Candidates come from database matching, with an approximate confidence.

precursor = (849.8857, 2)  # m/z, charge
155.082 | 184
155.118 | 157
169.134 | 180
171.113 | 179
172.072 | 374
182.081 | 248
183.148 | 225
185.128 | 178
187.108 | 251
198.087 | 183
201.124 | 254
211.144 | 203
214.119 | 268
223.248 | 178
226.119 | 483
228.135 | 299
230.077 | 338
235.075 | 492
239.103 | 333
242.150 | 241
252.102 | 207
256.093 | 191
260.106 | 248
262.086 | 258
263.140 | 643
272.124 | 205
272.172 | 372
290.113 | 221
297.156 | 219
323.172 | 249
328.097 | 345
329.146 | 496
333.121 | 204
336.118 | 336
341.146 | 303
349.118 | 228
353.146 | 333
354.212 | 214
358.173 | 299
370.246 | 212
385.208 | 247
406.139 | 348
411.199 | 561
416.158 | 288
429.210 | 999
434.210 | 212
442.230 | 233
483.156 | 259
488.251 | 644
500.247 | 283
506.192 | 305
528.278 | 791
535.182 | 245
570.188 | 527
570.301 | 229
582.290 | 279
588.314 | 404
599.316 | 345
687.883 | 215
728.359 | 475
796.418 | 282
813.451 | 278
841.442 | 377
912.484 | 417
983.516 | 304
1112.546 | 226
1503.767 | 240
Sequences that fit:
  DNKAVAEIAAESM(ox)NGY, very strong, 99%
Calculated mass: 1697.7567 Da
Intensity explained: 44%
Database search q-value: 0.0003
Protein match: RRM domain-containing protein (nifk-1, Q22135)
Species: Caenorhabditis elegans
Assigned peaks: y1 at 182.081, b2 at 230.077, y2 at 239.103, internal-AVA at 242.150, internal-AAE at 272.124, y3-NH3 at 336.118, b3-NH3 at 341.146, internal-SM(ox)N at 349.118, y3 at 353.146, b3 at 358.173, internal-KAVA at 370.246, internal-AEIA at 385.208, internal-SM(ox)NG at 406.139, b4-H2O at 411.199, b4 at 429.210, y4-NH3 at 483.156, b5 at 528.278, y5-NH3 at 570.188, b6-NH3 at 582.290, b6 at 599.316, b7 at 728.359, a8 at 813.451, b8 at 841.442, b9 at 912.484, b10 at 983.516

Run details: This sample is of Caenorhabditis elegans origin. Proteins were proteolysed with chymotrypsin.